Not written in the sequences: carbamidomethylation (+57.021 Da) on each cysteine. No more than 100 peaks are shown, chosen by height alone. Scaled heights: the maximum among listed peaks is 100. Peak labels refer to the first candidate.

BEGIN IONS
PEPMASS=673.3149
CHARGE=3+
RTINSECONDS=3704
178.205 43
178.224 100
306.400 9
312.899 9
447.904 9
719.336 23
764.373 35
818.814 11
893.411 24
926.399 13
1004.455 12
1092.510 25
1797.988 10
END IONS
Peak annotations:
764.373,y6+
893.411,y7+
1092.510,y9+
1004.455,y8-NH3+
Sequence: TSDFNTFLAQEGCTK(+114.04)GK
Estimated probability: 0.60
Observed mass: 2016.923 Da

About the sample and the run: Biological source: Homo sapiens. Sample details: strain: HEK293T; material: cells; extract: K-ε-GG ubiquitin remnant peptide enrichment. Protein digestion was performed with trypsin. The spectra come from Orbitrap Fusion Lumos, and fragmentation was by HCD.